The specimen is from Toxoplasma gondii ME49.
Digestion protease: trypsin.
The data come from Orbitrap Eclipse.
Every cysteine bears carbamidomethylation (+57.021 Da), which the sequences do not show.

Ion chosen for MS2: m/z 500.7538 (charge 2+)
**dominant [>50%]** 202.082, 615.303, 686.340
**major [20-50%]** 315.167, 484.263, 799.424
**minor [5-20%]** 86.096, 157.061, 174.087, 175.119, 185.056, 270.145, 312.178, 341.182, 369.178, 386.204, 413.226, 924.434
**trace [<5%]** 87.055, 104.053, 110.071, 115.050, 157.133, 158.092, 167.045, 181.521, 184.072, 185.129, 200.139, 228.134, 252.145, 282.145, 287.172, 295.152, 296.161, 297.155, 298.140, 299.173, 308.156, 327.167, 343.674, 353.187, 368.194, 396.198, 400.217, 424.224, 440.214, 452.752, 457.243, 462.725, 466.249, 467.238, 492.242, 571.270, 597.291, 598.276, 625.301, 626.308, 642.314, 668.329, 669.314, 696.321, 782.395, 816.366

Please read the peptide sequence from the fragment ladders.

Charge 2+ and m/z 500.7538 put the neutral mass of the precursor at 999.493 Da.

y ions in order from the C-terminus, measured from water plus a proton (19.018):
y1 175.119: +156.101 = R
y2 312.178: +137.059 = H
y3 413.226: +101.048 = T
y4 484.263: +71.037 = A
y5 615.303: +131.040 = M
y6 686.340: +71.037 = A
y7 799.424: +113.084 = L/I
Difference between MH+ and the last y ion: 201.08 = possibly N + S (order not shown)

The b-ion series, read from the N-terminus, with a start of 1.007 (one proton):
b2 202.082: +201.075 = possibly N + S (order not shown)
b3 315.167: +113.085 = L/I
b4 386.204: +71.037 = A

What the steps support is (201.075 Da)LAMATHR; they leave the rest open. Leu and Ile weigh the same, so both are written L.

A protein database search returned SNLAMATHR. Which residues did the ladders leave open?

The gap of 201.075 is SN, calculated 201.075.
Whole peptide: calculated 999.492 Da, measured 999.493.

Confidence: very strong, 99%
Interpreted peaks: 686.34 y6; 202.08 b2; 615.30 y5; 484.26 y4; 799.42 y7; 315.17 b3; 175.12 y1; 413.23 y3; 86.10 imm. L/I; 185.06 b2-NH3; 386.20 b4; 174.09 a2; 369.18 b4-NH3; 312.18 y2; 400.22 y7++; 157.13 internal-LA-CO; 308.16 y5++; 669.31 y6-NH3; 343.67 y6++; 298.14 b3-NH3; 185.13 internal-LA; 598.28 y5-NH3; 295.15 y2-NH3; 200.14 internal-NL-CO; 287.17 a3; 228.13 internal-NL; 597.29 y5-H2O; 110.07 imm. H; 492.24 parent-NH3++; 467.24 y4-NH3; 668.33 y6-H2O; 104.05 imm. M; 297.16 b3-H2O; 396.20 y3-NH3; 782.40 y7-NH3; 466.25 y4-H2O; 158.09 y1-NH3; 368.19 b4-H2O; 184.07 b2-H2O; 299.17 internal-NLA; 87.06 imm. N